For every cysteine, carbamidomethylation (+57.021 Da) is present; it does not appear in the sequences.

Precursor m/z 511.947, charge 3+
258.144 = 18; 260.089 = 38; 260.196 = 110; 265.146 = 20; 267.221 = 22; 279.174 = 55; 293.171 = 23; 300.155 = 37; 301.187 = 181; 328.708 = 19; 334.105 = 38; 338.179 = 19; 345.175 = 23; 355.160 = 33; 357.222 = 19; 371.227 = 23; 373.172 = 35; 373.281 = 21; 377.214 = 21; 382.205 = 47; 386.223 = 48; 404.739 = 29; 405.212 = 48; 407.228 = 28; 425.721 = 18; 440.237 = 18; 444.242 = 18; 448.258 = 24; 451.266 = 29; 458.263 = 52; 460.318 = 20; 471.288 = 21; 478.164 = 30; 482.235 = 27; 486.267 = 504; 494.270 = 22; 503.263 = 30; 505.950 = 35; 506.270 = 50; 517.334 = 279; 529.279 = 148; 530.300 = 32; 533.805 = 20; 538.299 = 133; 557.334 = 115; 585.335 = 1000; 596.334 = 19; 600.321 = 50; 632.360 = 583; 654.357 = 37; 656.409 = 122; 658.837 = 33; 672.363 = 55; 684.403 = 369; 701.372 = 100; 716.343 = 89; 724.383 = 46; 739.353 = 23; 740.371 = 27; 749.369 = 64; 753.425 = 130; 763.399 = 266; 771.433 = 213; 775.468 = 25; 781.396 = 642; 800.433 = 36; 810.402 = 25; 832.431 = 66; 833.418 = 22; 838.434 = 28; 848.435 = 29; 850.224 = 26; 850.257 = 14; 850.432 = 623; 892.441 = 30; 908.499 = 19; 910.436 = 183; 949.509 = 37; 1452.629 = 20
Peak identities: {"585.34": "b5+", "850.43": "y8+", "632.36": "y6+", "486.27": "b4+", "684.40": "b6+", "517.33": "y5+", "763.40": "y7+", "771.43": "b7+", "753.43": "b7-H2O+", "656.41": "a6+", "260.20": "y2+", "832.43": "y8-H2O+", "506.27": "parent-NH3+++", "386.22": "b7++", "382.21": "y7++", "260.09": "int(DGS)", "334.11": "int(SMD)", "949.51": "y9+", "505.95": "parent-H2O+++", "373.17": "int(DGSL)", "293.17": "b5++", "371.23": "int(GSLL)", "373.28": "y3+", "377.21": "b7-H2O++", "460.32": "y4+", "357.22": "b3+", "258.14": "int(GSL)", "425.72": "y8++"}
Likeliest peptide: SRLEVVSMDGSLLK
How sure: 99%
Modified residues: none
Explained intensity: 62%
Backbone bonds with an ion: 10 of 13
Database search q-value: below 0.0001
From protein: Type I phosphodiesterase/nucleotide pyrophosphatase family protein (MXAN_4303, Q1D4E5)
Species: Myxococcus xanthus
Neutral mass: 1532.819 Da
Order taken from the database: S1-L3, L13-K14

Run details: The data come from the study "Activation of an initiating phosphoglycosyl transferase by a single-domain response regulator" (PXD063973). Species of origin: Myxococcus xanthus DK 1622. For digestion, trypsin was used. Note that the data were acquired on Orbitrap Exploris 480 with HCD fragmentation.